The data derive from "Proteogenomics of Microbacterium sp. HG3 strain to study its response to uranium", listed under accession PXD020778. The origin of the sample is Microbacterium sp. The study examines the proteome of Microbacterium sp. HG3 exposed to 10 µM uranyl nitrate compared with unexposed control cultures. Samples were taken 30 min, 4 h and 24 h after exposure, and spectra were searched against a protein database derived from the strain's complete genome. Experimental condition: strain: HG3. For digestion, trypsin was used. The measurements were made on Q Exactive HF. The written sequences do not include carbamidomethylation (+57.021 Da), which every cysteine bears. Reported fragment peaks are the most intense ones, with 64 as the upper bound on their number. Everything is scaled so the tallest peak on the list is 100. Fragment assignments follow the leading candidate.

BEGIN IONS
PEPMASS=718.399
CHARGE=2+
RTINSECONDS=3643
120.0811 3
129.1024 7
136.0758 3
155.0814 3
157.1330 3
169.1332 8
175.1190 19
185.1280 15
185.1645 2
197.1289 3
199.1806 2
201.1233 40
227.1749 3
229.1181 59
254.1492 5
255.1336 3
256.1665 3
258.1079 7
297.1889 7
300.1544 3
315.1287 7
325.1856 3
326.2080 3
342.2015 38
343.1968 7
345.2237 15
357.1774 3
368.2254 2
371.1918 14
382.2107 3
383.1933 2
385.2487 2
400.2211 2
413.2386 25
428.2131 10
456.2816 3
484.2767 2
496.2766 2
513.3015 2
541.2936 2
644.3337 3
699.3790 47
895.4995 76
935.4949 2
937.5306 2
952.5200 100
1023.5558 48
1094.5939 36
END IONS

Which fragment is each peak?
int(GP) (155.0814), int(IA-CO) (157.1330), int(PV-CO) (169.1332), y(1) (175.1190), int(IA) (185.1280), int(PV) (197.1289), int(II-CO) (199.1806), a(2) (201.1233), int(II) (227.1749), b(2) (229.1181), int(GPV) (254.1492), int(IAA) (256.1665), int(AAD) (258.1079), int(AGPV) (325.1856), b(3) (342.2015), y(3) (345.2237), int(ADAV) (357.1774), b(4) (413.2386), a(5) (456.2816), b(5) (484.2767), a(6) (513.3015), b(6) (541.2936), y(7) (699.3790), y(9) (895.4995), y(10)-NH3 (935.4949), y(10) (952.5200), y(11) (1023.5558), y(12) (1094.5939)

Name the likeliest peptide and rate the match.
DIIAAGPVPAADAVR
Posterior probability: 99%
Next best: n/a

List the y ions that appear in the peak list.
y1, y3, y7, y9, y10, y11 and y12.